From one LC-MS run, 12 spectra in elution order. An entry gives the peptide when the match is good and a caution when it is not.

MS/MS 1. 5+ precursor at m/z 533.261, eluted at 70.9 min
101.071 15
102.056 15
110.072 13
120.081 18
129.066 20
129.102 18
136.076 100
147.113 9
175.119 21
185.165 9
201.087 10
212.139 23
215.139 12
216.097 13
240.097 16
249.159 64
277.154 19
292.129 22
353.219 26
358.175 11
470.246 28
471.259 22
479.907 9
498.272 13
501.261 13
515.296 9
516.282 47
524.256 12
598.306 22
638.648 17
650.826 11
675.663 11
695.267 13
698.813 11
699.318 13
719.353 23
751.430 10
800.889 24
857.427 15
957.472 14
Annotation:
175.12,y1
470.25,y4
598.31,y5
650.83,y11(2+)
719.35,y12(2+)
479.91,y12(3+)
800.89,y13(2+)
857.43,y14(2+)
957.47,y16(2+)
638.65,y16(3+)
277.15,b2
249.16,a2
201.09,internal AE
216.10,internal QS
101.07,imm Q
102.06,imm E
110.07,imm H
120.08,imm F
136.08,imm Y
ID: YIEQSQAEIYHNRFDAVQSAHR [90%]
Molecular formula: C116H172N36O37
Intensity explained: 57%
Protein: Complex I assembly factor TIMMDC1, mitochondrial (Timmdc1, Q8BUY5)

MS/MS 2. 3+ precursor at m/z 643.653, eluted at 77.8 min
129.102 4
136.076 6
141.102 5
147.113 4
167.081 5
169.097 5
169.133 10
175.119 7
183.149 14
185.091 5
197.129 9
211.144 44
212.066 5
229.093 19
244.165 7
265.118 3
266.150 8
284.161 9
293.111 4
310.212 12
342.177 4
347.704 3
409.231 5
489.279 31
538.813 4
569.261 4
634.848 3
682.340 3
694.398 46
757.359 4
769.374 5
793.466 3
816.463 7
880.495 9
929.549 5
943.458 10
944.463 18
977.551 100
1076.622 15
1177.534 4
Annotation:
175.12,y1
409.23,y3
569.26,y4
682.34,y5
769.37,y6
1177.53,y10
169.10,b2
141.10,a2
136.08,imm Y
ID: APVIFSHSSAYSLC[+57.0215]PHR [90%]
Molecular formula: C86H129N25O24S
Intensity explained: 9%
Protein: Dipeptidase 1 (Dpep1, P31428)
Apparently also in the isolation window: LPVPSVPATIHR [z=2] - b2 211.14, b3 310.21, y6 694.40, y7 793.47, y8 880.50, y9 977.55, y10 1076.62

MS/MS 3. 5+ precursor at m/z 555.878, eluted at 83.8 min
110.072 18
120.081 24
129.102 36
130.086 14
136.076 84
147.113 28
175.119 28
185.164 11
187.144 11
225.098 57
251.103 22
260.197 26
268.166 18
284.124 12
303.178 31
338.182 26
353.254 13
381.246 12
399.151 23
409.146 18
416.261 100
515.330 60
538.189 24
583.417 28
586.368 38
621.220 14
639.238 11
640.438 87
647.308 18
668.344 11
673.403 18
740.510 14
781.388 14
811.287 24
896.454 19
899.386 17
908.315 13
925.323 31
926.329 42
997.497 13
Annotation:
175.12,y1
303.18,y2
416.26,y3
515.33,y4
586.37,y5
673.40,y6
225.10,b2
338.18,b3
647.31,b17(3+)
251.10,internal YS
284.12,internal PAD
399.15,internal PADD
110.07,imm H
136.08,imm Y
ID: SHIDKTLM[+15.9949]LNEDKPADDYSAVLQR [90%]
Molecular formula: C118H191N33O42S
Intensity explained: 48%
Protein: Sarcalumenin (Srl, Q7TQ48)

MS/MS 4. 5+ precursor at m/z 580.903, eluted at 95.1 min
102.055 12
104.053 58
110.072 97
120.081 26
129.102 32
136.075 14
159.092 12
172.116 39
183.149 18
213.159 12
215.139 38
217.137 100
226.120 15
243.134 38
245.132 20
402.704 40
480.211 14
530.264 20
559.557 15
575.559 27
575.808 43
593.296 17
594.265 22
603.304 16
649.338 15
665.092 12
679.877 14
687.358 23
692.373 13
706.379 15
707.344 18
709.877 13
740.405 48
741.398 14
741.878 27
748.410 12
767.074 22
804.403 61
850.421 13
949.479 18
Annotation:
594.27,y6
707.34,y7
804.40,y8
402.70,y8(2+)
649.34,y13(2+)
741.88,y16(2+)
767.07,y23(3+)
245.13,b2
709.88,b12(2+)
530.26,y6-64
740.41,y8-64
217.14,a2
215.14,internal LE-28
226.12,internal PQ
243.13,internal LE
102.06,imm E
104.05,imm M
110.07,imm H
ID: MLEIDPQKVNIHGGAVSLGHPIGM[+15.9949]SGAR [90%]
Molecular formula: C124H206N38O38S2
Intensity explained: 61%
Protein: Acetyl-CoA acetyltransferase, mitochondrial (Acat1, Q8QZT1)

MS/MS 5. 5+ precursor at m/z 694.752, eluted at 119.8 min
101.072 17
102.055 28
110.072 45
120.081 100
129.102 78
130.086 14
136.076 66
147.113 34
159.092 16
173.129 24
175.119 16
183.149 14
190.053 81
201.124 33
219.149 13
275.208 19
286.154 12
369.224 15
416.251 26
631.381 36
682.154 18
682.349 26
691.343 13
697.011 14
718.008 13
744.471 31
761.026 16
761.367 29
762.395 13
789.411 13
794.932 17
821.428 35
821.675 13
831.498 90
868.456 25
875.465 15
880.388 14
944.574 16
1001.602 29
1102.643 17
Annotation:
147.11,y1
275.21,y2
631.38,y5
744.47,y6
831.50,y7
416.25,y7(2+)
944.57,y8
1001.60,y9
1102.64,y10
794.93,y15(2+)
868.46,y16(2+)
190.05,b1
718.01,b19(3+)
761.03,b20(3+)
129.10,y1-18
130.09,y1-17
691.34,p-17(5+)
173.13,internal TV-28
201.12,internal TV
101.07,imm Q
102.06,imm E
110.07,imm H
120.08,imm F
761.37,b20(3+) 13C
ID: [+42.0106]-M[+15.9949]ENAHTKTVEEVLGHFGVNESTGLSLEQVKK [90%]
Molecular formula: C149H241N41O52S
Intensity explained: 73%
Protein: Sarcoplasmic/endoplasmic reticulum calcium ATPase 2 (Atp2a2, O55143)

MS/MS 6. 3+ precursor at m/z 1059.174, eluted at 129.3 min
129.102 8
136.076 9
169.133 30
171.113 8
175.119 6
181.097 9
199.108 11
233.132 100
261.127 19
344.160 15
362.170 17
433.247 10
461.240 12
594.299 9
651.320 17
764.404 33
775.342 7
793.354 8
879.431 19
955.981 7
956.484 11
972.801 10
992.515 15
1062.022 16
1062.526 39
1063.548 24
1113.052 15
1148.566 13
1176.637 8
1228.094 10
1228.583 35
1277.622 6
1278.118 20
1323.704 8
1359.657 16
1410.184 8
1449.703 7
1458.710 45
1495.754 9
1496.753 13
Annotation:
175.12,y1
594.30,y5
651.32,y6
764.40,y7
879.43,y8
992.52,y9
1063.55,y10
1176.64,y11
1323.70,y12
1495.75,y14
955.98,y18(2+)
1062.02,y20(2+)
1277.62,y24(2+)
261.13,b2
233.13,a2
171.11,internal LG
181.10,internal PT-18
199.11,internal PT
344.16,internal PTY-18
362.17,internal PTY
461.24,internal PTYV
136.08,imm Y
956.48,y18(2+) 13C
1062.53,y20(2+) 13C
1496.75,y14 13C
ID: M[+15.9949]LPTYVC[+57.0215]ATPDGTEKGDFLALDLGGTNFR [95%]
Molecular formula: C139H215N35O46S2
Intensity explained: 65%
Protein: Hexokinase-2 (Hk2, O08528)

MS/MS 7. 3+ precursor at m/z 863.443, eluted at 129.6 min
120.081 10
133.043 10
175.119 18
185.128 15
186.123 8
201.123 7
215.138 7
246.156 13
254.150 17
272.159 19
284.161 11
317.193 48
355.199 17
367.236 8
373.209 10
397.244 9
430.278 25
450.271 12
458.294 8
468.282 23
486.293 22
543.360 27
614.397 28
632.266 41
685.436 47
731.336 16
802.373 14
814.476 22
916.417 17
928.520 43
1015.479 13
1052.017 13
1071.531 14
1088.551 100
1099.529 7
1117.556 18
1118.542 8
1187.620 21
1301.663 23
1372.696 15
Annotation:
175.12,y1
246.16,y2
317.19,y3
430.28,y4
543.36,y5
614.40,y6
685.44,y7
814.48,y8
928.52,y9
1088.55,y10
1187.62,y11
1301.66,y12
1372.70,y13
1052.02,y21(2+)
185.13,b2
272.16,b3
486.29,b5
1117.56,b12
1071.53,y10-17
254.15,b3-18
367.24,b4-18
468.28,b5-18
458.29,a5
201.12,internal SL
215.14,internal LT
373.21,internal ASLT
120.08,imm F
133.04,imm C(cam)
ID: LASLTPGFSGADVANVC[+57.0215]NEAALIAAR [99%]
Molecular formula: C111H182N32O37S
Intensity explained: 78%
Protein: Mitochondrial inner membrane m-AAA protease component AFG3L2 (Afg3l2, Q8JZQ2)

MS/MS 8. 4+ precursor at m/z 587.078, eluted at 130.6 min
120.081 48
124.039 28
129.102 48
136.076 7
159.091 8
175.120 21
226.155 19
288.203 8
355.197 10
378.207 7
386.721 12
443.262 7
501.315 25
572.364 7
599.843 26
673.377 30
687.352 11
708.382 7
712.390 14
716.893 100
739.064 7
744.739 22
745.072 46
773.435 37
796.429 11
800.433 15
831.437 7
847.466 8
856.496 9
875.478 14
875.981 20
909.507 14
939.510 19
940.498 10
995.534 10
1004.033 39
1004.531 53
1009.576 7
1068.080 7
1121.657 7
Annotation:
175.12,y1
288.20,y2
501.32,y4
856.50,y8
599.84,y10(2+)
673.38,y11(2+)
716.89,y12(2+)
773.44,y13(2+)
875.48,y15(2+)
939.51,y16(2+)
1004.03,y17(2+)
1068.08,y18(2+)
712.39,y18(3+)
744.74,y19(3+)
800.43,b7
708.38,y12-17(2+)
226.16,internal PK
355.20,internal PKE
120.08,imm F
159.09,imm W
745.07,y19(3+) 13C
875.98,y15(2+) 13C
1004.53,y17(2+) 13C
ID: IPKEQGFLSFWRGNLANVIR [99%]
Molecular formula: C109H169N31O27
Intensity explained: 74%
Protein: ADP/ATP translocase 1 (Slc25a4, P48962)

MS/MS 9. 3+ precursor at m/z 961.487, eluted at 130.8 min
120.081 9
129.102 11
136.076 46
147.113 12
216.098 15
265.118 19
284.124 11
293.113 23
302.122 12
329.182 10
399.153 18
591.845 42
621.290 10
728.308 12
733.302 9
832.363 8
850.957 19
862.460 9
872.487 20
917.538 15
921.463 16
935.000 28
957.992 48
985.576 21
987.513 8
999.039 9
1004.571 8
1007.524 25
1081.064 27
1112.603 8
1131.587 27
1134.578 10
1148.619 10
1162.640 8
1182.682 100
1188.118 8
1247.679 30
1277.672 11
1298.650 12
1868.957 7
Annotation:
147.11,y1
1182.68,y11
591.85,y11(2+)
957.99,y18(2+)
1007.52,y19(2+)
1081.06,y20(2+)
1131.59,y21(2+)
1188.12,y22(2+)
293.11,b2
621.29,b5
129.10,y1-18
265.12,a2
216.10,internal TN
329.18,internal TNL
120.08,imm F
136.08,imm Y
ID: YETNLTFVGC[+57.0215]VGMLDPPRIEVASSVK [90%]
Molecular formula: C127H204N32O40S2
Intensity explained: 58%
Protein: Sarcoplasmic/endoplasmic reticulum calcium ATPase 2 (Atp2a2, O55143)

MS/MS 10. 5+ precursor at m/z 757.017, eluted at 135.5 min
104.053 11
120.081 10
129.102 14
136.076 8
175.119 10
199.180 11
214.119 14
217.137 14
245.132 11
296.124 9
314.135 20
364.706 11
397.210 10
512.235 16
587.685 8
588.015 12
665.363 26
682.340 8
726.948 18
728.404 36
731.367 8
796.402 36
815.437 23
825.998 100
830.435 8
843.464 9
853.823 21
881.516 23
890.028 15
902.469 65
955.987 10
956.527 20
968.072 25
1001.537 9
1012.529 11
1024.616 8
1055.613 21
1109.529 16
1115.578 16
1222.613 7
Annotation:
175.12,y1
726.95,y12(2+)
826.00,y14(2+)
890.03,y15(2+)
968.07,y17(2+)
1024.62,y18(2+)
853.82,y23(3+)
665.36,b6
796.40,b7
1109.53,b10
1222.61,b11
881.52,y15-17(2+)
296.12,internal PTD-18
314.14,internal PTD
397.21,internal PGLE
512.24,internal PGLED
104.05,imm M
ID: IHISDVMPTDLPGLEDLGVQPTPLELKSIEVLRR [90%]
Molecular formula: C168H282N44O52S
Intensity explained: 51%
Protein: NADH dehydrogenase [ubiquinone] 1 alpha subcomplex subunit 9, mitochondrial (Ndufa9, Q9DC69)
Apparently also in the isolation window: ILGPLADYLVVNVSSPNTAGLR [z=3] - y7 728.40, y8 815.44, b8 843.46, y9 902.47, y10 1001.54, b10 1055.61, y11 1115.58

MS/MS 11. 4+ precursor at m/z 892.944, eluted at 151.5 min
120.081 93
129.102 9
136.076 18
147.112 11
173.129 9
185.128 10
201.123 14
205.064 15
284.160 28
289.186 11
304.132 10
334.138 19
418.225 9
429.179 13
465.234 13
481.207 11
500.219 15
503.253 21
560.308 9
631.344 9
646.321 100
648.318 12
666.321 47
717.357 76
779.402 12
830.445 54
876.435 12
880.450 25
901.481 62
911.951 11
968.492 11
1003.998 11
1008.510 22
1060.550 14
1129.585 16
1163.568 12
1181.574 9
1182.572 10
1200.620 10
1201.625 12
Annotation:
503.25,y5
666.32,y6
779.40,y7
880.45,y8
1008.51,y9
205.06,b2
304.13,b3
136.08,imm Y
ID: GM[+15.9949]VWNTDLVETLELQNLMLC[+57.0215]ALQTIYGAEAR [60%]
Apparently also in the isolation window: TSLYLASSASAEFFADIALAPMEAAK [z=3] - y1 147.11, y3 289.19, y4 418.23, b4 465.23, y6 646.32, y7 717.36, y8 830.45, y9 901.48, y11 1129.59, b12 1181.57, y12 1200.62

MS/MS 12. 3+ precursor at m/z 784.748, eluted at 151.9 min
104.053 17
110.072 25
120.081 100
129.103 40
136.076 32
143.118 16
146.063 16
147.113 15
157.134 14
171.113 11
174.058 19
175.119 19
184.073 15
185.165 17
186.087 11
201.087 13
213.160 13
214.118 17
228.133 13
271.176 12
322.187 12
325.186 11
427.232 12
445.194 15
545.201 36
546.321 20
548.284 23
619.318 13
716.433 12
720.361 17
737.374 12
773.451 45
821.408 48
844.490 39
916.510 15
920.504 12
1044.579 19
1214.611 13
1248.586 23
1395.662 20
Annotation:
147.11,y1
546.32,y6
716.43,y8
773.45,y9
844.49,y10
174.06,b1
545.20,b5
1248.59,b11
1395.66,b12
129.10,y1-18
146.06,a1
143.12,internal GI-28
171.11,internal GI
186.09,internal AGG
214.12,internal AAA
228.13,internal GGI
104.05,imm M
120.08,imm F
ID: [+42.0106]-MGDQALSFLKDFLAGGIAAAVSK [90%]
Molecular formula: C106H170N26O32S
Intensity explained: 55%
Protein: ADP/ATP translocase 1 (Slc25a4, P48962)

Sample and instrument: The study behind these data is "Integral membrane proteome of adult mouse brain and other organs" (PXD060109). organism=Mus musculus. Sample conditions: genotype: wild type; material: heart; extract: integral membrane fraction (carbonate-extracted); time: adult. Proteolysis: trypsin.